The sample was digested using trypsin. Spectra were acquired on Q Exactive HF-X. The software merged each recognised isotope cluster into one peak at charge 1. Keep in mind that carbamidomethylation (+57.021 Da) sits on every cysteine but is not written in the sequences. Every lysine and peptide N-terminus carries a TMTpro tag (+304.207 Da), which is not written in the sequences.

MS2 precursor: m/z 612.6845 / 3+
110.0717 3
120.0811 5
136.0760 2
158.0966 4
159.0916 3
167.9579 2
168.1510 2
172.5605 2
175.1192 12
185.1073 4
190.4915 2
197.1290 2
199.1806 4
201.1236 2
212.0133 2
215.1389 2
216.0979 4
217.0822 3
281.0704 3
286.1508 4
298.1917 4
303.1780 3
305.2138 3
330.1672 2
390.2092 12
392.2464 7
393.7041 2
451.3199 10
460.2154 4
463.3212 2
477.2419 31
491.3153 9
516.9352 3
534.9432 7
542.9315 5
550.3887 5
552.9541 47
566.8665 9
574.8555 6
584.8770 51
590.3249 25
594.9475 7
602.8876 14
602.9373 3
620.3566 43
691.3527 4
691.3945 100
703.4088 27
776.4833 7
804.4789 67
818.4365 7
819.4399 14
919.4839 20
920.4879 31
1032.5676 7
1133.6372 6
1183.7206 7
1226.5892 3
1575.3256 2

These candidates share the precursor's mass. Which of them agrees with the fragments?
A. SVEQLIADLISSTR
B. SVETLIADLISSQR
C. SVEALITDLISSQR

Option C, SVEALITDLISSQR.

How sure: 0.99
Matched peaks:
175.1192,y1
197.1290,int(IT-H2O)
201.1236,int(IS)
215.1389,int(IT)
216.0979,int(SQ)
217.0822,int(TD)
286.1508,y2-NH3
303.1780,y2
305.2138,tag ion
330.1672,int(ITD)
390.2092,y3
392.2464,b1
460.2154,y4-NH3
463.3212,a2
477.2419,y4
491.3153,b2
590.3249,y5
620.3566,b3
691.3945,b4
703.4088,y6
776.4833,a5
804.4789,b5
818.4365,y7
919.4839,y8
1032.5676,y9
1133.6372,b8